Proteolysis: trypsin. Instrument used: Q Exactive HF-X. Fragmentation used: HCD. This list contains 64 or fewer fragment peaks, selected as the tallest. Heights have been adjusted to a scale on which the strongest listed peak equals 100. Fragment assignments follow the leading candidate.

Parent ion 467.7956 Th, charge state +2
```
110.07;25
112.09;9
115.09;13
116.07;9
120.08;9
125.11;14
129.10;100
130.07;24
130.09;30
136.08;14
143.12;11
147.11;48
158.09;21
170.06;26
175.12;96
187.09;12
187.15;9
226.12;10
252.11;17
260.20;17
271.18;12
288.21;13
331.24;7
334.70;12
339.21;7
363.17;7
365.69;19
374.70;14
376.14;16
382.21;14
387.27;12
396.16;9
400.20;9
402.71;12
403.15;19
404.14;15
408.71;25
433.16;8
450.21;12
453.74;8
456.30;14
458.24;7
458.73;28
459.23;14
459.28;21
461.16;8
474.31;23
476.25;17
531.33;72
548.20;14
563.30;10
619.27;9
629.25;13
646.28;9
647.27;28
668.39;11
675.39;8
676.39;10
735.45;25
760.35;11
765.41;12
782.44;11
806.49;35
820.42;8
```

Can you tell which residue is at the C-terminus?
Lysine (K)

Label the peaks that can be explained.
129.10 (y1-H2O); 147.11 (y1); 806.49 (y7); 130.09 (y1-NH3); 735.45 (y6); 459.28 (precursor-NH3++); 260.20 (y2); 136.08 (imm Y); 675.39 (b6); 331.24 (y3)

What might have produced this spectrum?
KAYQLALK
Probability correct: 0.99

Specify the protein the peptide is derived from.
Large ribosomal subunit protein uL4 (rplD, A0AB35FZW6, Leuconostoc gelidum), residues 104 to 111; the same sequence is also encoded elsewhere (other genes: 1).